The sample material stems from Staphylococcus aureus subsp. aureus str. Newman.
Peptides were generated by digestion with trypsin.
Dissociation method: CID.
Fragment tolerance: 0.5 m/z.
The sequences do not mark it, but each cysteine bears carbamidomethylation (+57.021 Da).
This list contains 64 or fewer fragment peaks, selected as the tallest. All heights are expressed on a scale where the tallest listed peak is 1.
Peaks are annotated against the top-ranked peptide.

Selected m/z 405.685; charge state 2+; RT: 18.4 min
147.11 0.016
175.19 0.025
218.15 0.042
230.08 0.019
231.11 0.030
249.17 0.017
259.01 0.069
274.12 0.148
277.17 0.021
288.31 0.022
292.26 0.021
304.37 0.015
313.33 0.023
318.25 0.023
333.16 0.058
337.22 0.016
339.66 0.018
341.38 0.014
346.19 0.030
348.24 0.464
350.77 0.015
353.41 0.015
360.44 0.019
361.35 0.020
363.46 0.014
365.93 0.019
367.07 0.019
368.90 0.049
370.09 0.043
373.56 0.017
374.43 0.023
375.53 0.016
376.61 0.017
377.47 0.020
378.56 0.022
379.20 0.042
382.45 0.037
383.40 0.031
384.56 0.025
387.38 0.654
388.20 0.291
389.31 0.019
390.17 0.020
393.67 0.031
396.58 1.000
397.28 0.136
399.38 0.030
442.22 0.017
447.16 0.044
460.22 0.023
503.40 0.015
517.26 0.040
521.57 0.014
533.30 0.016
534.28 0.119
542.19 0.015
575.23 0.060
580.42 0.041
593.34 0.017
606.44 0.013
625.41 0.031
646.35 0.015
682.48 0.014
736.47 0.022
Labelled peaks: y2 (218.15), b2-H2O (259.01), b2 (277.17), y3 (333.16), b3-H2O (346.19), precursor-H2O²⁺ (396.58), y4 (447.16), b4-H2O (460.22), y5-NH3 (517.26), y5 (534.28), b5-H2O (575.23)
Ranked matches:
  EFSNDAK | 99%
Monoisotopic mass: 809.3555 Da | Bond coverage: 4 of 6 | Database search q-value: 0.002 | Protein's organism: Staphylococcus aureus | Precursor neutral mass: 809.355 Da